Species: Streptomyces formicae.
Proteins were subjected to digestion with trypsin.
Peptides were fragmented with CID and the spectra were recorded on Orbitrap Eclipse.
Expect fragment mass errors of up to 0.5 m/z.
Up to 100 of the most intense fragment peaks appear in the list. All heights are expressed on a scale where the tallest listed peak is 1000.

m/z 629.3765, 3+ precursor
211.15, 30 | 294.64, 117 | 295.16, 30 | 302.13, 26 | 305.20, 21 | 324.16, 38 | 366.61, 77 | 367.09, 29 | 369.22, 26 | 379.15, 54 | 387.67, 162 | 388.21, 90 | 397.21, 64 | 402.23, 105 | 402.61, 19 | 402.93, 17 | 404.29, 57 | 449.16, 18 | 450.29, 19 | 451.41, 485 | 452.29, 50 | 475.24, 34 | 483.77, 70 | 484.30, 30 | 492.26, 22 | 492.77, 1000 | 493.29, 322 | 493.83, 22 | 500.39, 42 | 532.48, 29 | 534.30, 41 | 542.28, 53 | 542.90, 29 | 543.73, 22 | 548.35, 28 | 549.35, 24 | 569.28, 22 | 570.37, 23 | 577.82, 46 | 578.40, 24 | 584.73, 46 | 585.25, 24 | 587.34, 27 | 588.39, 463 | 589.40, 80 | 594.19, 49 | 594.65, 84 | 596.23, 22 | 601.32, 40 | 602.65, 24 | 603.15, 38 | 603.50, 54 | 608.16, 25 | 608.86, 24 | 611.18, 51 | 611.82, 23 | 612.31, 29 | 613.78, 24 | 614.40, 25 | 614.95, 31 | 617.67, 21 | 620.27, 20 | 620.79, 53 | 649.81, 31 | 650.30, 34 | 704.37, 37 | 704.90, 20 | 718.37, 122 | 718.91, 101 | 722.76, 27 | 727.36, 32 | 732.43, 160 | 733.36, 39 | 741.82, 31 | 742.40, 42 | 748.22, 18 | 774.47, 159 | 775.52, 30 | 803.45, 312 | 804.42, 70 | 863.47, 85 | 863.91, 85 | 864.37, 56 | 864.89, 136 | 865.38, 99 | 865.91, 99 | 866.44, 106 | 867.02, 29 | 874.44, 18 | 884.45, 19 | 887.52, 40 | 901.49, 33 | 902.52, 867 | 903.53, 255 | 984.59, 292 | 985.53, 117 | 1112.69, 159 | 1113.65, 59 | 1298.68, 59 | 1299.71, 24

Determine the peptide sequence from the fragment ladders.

The precursor, m/z 629.3765 with charge state 3+, has neutral mass 1885.108 Da.

The y series is read from the C-terminus and starts from water plus a proton (19.018):
y1 451.41: +432.39 = K(+304.21)
y2 588.39: +136.98 = H
y3 774.47: +186.08 = W
y4 887.52: +113.05 = L/I
y5 984.59: +97.07 = P
What is left from the last y ion to MH+: 901.52 = a gap, not read here

The b ladder begins at 1.007 (a proton) and is read from the N-terminus:
b1 404.29: +403.28 = V with the terminal +304.21
b2 475.24: +70.95 = A
b3 532.48: +57.24 = G
b4 603.50: +71.02 = A
b5 732.43: +128.93 = E
b6 803.45: +71.02 = A
b7 902.52: +99.07 = V
b9 1112.69: +210.17 = a gap that could be L/I + P
b10 1298.68: +185.99 = W
From the last b ion to the whole peptide (MH+, less water): 569.42 = a gap that could be H + K(+304.21)

Matched to [+304.2071]-VAGAEAVPLWHK[+304.2071], 1885.107 Da calc. Note that the steps do not separate L from I.

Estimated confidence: 0.99
Ion assignments: 294.64 y_2(2+), 387.67 y_3(2+), 402.23 b_6(2+), 404.29 b_1, 451.41 y_1, 452.29 y_1 iso1, 475.24 b_2, 492.77 y_5(2+), 532.48 b_3, 570.37 y_2-H2O, 577.82 y_7(2+), 588.39 y_2, 589.40 y_2 iso1, 603.50 b_4, 718.37 b_11(2+), 732.43 b_5, 733.36 b_5 iso1, 774.47 y_3, 775.52 y_3 iso1, 803.45 b_6, 804.42 b_6 iso1, 887.52 y_4, 902.52 b_7, 903.53 b_7 iso1, 984.59 y_5, 985.53 y_5 iso1, 1112.69 b_9, 1113.65 b_9 iso1, 1298.68 b_10, 1299.71 b_10 iso1